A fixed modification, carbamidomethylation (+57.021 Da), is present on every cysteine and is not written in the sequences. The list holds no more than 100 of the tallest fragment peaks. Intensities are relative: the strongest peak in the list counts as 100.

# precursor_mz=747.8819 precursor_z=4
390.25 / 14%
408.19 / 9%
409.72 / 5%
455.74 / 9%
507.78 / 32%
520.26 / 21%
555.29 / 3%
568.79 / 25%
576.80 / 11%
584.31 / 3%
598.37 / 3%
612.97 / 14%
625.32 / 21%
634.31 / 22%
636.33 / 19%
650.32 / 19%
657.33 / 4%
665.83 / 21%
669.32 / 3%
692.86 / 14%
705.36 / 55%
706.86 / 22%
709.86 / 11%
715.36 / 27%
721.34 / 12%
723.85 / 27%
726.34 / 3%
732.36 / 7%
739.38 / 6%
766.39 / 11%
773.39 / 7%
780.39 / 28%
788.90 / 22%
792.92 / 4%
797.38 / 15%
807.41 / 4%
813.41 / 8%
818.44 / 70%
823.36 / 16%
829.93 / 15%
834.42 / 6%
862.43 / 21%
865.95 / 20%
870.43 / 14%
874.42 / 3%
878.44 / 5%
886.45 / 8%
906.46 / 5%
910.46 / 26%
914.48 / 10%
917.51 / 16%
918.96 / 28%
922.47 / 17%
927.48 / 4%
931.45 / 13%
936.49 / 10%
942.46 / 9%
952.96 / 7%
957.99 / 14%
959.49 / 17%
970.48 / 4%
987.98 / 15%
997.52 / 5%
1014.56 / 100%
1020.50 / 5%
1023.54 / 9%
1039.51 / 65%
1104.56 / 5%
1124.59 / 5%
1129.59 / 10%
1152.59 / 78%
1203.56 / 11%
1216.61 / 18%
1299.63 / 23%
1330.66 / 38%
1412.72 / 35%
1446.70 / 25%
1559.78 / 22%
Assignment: IPEEVRGEIEPYFVNSDPVLAEDSRK (confidence 98%)
Precursor error: +3.6 ppm
Share of listed intensity explained: 59%
Bond coverage: 15 of 25
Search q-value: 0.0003
Precursor neutral mass: 2987.498 Da
Residues whose order the peaks leave open: I1-G7, E22-K26
Explained peaks: 408.19: internal PYF; 409.72: y7^2; 455.74: b8^2; 507.78: y9^2; 576.80: b10^2; 612.97: y16^3; 625.32: b11^2; 634.31: y5; 657.33: y12-NH3^2; 665.83: y12^2; 705.36: y6; 706.86: b12^2; 715.36: y13^2; 780.39: b13^2; 788.90: y14^2; 818.44: y7; 829.93: b14^2; 870.43: y15^2; 878.44: b15-NH3^2; 910.46: b8; 917.51: y8; 918.96: y16^2; 987.98: b17^2; 997.52: y9-NH3; 1014.56: y9; 1023.54: b9; 1104.56: y19^2; 1129.59: y10; 1152.59: b10; 1216.61: y11; 1330.66: y12; 1412.72: b12; 1559.78: b13

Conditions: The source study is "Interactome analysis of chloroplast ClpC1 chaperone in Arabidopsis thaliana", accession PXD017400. Source organism: Arabidopsis thaliana. Recorded for this sample: material: rosette leaf, StrepTactin affinity eluate. For digestion, trypsin was used. What were the spectra measured on? Q Exactive.